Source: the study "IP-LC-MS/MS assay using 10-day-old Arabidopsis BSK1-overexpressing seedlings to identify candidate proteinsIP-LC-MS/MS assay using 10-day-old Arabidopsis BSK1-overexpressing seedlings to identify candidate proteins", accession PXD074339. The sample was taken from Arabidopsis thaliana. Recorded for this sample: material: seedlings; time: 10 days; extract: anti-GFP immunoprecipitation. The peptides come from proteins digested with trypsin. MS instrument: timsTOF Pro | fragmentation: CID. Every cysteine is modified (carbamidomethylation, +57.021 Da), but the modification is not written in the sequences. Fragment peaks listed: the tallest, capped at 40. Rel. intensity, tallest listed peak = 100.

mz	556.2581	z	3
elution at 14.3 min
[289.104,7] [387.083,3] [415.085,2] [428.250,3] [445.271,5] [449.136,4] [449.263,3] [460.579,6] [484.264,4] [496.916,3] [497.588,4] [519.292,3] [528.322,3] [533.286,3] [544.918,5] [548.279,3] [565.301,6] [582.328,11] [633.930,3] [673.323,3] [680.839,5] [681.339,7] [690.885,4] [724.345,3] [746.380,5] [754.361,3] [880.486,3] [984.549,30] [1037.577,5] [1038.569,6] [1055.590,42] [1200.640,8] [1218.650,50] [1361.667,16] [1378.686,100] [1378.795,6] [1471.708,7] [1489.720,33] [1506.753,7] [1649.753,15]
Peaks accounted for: y4 = 445.271; y5 = 582.328; y8²⁺ = 449.263; y9 = 984.549; y10 = 1055.590; y11 = 1218.650; y12 = 1378.686; y13 = 1506.753; b2 = 289.104; b3 = 449.136; y5-NH3 = 565.301; y8-NH3 = 880.486; y9-NH3²⁺ = 484.264; y10-H2O = 1037.577; y10-NH3 = 1038.569; y10-H2O²⁺ = 519.292; y11-H2O = 1200.640; y12-NH3 = 1361.667; y12-H2O²⁺ = 680.839; y12-NH3²⁺ = 681.339; y13-NH3 = 1489.720
Likeliest peptide: CQCYASLTTHGGRR (0.99)
Monoisotopic mass: 1665.7464 Da
Mass error: +3.6 ppm
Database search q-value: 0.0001